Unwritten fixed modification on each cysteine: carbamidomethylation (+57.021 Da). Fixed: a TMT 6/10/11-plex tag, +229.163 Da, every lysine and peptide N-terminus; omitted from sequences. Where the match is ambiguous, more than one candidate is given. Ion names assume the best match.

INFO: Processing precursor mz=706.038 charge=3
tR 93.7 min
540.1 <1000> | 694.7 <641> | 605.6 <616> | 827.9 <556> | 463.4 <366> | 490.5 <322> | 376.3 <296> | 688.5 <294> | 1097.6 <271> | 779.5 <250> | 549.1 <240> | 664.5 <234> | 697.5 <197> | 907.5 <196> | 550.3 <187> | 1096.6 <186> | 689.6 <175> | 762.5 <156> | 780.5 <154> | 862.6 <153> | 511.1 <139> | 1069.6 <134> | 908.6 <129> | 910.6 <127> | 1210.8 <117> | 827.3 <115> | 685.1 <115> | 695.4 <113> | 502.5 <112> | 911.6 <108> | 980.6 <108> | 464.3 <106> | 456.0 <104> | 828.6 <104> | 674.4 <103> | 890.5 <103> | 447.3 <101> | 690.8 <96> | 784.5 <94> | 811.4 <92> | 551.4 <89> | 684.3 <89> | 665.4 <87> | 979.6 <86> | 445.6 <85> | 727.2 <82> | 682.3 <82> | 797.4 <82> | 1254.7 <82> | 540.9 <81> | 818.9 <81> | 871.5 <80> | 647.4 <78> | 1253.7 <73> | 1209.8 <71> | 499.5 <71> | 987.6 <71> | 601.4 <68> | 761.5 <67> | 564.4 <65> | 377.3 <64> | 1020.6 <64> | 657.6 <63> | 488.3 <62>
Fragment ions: [(376.3, "y1"), (463.4, "y2"), (464.3, "y2 isotope"), (511.1, "y7++"), (540.1, "b7-H2O++"), (549.1, "b7++"), (550.3, "y3"), (551.4, "y3 isotope"), (605.6, "b8++"), (647.4, "y4-NH3"), (664.5, "y4"), (665.4, "y4 isotope"), (727.2, "b10++"), (761.5, "y5-H2O"), (762.5, "y5-NH3"), (779.5, "y5"), (780.5, "y5 isotope"), (797.4, "b4"), (890.5, "y6-NH3"), (907.5, "y6"), (908.6, "y6 isotope"), (910.6, "b5"), (979.6, "b6-H2O"), (1020.6, "y7"), (1096.6, "b7"), (1209.8, "b8")]
Suggested sequence: M[+15.9949]YQEISVLQDNSSK, secure, 99%
Mods: oxidation on M1; Calculated monoisotopic mass: 2115.0924 Da; Share of listed intensity explained: 49%; From protein: Hemogen (HEMGN, Q9BXL5); Position in protein: 176-189; Observed mass: 2115.092 Da; Residues the ladder does not order: M1-E4, S6-V7

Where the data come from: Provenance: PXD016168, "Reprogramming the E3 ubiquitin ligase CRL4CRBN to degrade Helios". The sample under study is from Homo sapiens. Sample conditions: run type: fraction series; strain: Jurkat; material: cells; health: T-cell acute lymphoblastic leukemia cell line; time: 4 hours; tmt channels: vehicle (DMSO) x3, ALV1 1 µM, ALV2 1 µM; fraction: 22. Proteins were proteolysed with trypsin. Acquisition details: instrument Orbitrap Fusion Lumos, fragmentation CID. The fragment scans are low resolution (about ±0.5 m/z).